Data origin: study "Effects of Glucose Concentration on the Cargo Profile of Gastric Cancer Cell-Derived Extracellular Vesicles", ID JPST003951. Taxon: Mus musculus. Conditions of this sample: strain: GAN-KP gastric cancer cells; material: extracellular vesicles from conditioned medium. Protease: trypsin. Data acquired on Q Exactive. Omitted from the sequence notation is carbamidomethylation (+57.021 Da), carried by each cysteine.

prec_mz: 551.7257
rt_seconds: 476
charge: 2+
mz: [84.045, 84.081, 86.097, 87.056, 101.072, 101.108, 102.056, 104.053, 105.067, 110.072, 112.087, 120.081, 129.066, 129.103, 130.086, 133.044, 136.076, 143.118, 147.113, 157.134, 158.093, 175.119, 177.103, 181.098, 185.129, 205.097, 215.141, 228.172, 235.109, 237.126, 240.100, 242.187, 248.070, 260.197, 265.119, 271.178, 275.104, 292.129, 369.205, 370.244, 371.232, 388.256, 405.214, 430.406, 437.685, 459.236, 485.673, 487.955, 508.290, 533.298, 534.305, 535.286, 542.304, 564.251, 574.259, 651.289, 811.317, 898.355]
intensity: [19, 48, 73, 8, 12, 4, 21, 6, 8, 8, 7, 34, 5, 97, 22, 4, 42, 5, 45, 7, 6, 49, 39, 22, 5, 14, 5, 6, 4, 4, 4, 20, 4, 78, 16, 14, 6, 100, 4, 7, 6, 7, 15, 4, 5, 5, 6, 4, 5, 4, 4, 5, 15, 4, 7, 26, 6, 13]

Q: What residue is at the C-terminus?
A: R, arginine.

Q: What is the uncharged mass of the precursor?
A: The calculation (m/z − 1.00728) × 2 returns 1101.437 Da.

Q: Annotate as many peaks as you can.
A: y1 = 175.12, y5 = 564.25, y6 = 651.29, y7 = 811.32, y8 = 898.36, b2 = 205.10, b3 = 292.13, y1-NH3 = 158.09, a2 = 177.10, imm R-NH3 = 112.09, imm F = 120.08, imm C(cam) = 133.04

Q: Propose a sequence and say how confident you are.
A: GFSCSCTAGR, near certain

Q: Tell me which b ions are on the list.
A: b2 and b3.

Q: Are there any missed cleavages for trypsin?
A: No site was missed.